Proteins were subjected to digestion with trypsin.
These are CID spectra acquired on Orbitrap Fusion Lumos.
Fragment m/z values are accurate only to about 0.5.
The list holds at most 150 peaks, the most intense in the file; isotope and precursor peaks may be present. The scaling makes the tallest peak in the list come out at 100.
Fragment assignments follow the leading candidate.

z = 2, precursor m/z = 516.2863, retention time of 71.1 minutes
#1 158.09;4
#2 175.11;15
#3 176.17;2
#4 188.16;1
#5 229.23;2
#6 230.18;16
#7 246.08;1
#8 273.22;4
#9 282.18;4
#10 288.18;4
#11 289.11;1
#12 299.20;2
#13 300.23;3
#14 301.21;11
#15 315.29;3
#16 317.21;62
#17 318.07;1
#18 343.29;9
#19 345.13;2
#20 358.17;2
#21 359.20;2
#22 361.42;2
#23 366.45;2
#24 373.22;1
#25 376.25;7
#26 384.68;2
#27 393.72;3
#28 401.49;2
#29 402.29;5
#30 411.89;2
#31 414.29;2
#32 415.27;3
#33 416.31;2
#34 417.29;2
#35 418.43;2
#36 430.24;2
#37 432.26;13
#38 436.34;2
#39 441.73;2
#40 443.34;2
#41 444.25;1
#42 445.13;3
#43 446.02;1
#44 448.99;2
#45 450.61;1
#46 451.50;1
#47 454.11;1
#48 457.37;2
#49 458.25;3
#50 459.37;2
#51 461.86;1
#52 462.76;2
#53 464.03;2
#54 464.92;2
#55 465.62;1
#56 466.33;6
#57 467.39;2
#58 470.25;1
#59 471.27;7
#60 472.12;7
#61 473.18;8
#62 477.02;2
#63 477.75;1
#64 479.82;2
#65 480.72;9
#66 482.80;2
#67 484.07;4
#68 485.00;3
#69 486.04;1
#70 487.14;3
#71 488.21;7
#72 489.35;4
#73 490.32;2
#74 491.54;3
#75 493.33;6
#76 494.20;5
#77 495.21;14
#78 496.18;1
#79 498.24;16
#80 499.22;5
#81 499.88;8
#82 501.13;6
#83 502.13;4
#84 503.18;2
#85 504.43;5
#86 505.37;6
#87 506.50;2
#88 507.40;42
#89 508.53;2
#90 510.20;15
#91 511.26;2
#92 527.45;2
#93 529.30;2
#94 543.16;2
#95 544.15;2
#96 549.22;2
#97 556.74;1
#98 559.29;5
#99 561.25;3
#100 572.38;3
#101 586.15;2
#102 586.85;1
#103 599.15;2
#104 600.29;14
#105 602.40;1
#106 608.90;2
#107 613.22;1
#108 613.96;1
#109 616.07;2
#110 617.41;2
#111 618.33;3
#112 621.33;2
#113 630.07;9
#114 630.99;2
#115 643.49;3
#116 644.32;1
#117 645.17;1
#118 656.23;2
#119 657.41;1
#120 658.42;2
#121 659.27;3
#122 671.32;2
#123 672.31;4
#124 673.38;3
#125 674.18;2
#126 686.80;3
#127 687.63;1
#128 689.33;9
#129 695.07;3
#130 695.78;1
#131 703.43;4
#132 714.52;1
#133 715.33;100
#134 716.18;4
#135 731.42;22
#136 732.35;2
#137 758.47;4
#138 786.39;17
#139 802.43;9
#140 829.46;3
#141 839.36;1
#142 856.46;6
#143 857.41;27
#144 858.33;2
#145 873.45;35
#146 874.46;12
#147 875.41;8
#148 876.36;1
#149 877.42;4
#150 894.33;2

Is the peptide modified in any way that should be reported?
The answer is yes: a TMT 6/10/11-plex tag on the N-terminus.

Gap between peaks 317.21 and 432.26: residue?
For a gap of 115.05, the match is aspartate (D), with residue mass 115.03.

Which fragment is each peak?
175.11 y1 +R, 317.21 y3 +AA, 432.26 y4 +D, 561.25 y5 +E, 689.33 y6 +Q, 343.29 b1 +(+229.16)-L, 471.27 b2 +Q, 600.29 b3 +E, 715.33 b4 +D, 786.39 b5 +A, 857.41 b6 +A, 158.09 y1-NH3, 671.32 y6-H2O, 672.31 y6-NH3, 315.29 a1, 572.38 a3, 507.40 precursor-H2O^2, 716.18 b4 iso1, 858.33 b6 iso1

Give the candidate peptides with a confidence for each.
1. (+229.16)-LQEDAAR - 99%

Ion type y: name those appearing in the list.
y1, y3, y4, y5 and y6.

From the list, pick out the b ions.
b1, b2, b3, b4, b5 and b6.